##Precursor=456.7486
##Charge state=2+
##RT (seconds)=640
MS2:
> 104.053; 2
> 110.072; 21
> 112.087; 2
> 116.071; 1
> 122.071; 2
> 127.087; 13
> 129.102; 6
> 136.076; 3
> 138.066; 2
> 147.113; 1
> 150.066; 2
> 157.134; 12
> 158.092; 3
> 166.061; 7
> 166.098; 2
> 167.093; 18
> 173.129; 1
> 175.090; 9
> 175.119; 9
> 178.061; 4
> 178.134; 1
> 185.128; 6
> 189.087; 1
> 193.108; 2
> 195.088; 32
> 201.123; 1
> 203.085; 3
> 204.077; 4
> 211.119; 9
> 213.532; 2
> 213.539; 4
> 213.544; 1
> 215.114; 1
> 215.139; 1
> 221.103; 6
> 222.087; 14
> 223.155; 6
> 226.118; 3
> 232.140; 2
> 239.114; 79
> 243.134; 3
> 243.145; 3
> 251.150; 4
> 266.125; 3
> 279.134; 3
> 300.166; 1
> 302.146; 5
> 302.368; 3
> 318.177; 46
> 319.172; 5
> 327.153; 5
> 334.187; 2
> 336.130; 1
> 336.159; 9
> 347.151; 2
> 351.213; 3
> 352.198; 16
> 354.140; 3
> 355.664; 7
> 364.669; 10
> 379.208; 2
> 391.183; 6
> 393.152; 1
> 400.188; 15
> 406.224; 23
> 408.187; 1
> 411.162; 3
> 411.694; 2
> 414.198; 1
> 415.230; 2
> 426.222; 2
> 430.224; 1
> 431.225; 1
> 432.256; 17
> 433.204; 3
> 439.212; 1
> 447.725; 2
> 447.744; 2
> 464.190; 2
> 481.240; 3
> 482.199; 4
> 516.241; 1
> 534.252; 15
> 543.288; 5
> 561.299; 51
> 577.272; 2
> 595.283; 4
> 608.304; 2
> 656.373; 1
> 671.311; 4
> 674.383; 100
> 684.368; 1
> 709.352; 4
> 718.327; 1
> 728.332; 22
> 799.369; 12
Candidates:
#1 THIEISGR (prob. 99%)
Modified residues: none
Theoretical neutral mass: 911.4825 Da
Explained intensity: 50%
Bond coverage: 7 of 7
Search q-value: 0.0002
Observed mass: 911.483 Da
Specificity: one end was not made by the enzyme
Interpreted peaks: 175.119: y1 | 232.140: y2 | 319.172: y3 | 432.256: y4 | 561.299: y5 | 674.383: y6 | 406.224: y7^2+ | 239.114: b2 | 352.198: b3 | 481.240: b4 | 158.092: y1-NH3 | 215.114: y2-NH3 | 302.146: y3-NH3 | 415.230: y4-NH3 | 543.288: y5-H2O | 656.373: y6-H2O | 221.103: b2-H2O | 334.187: b3-H2O | 211.119: a2 | 447.744: precursor-H2O^2+ | 173.129: internal IS-CO | 201.123: internal IS | 215.139: internal IE-CO | 223.155: internal HI-CO | 243.134: internal IE | 251.150: internal HI | 110.072: H immonium | 112.087: R-NH3 immonium

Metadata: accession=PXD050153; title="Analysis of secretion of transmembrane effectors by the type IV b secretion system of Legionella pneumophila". Sample: Legionella pneumophila. Protease for the digest: trypsin. The instrument in this experiment was Q Exactive; ions were fragmented by HCD.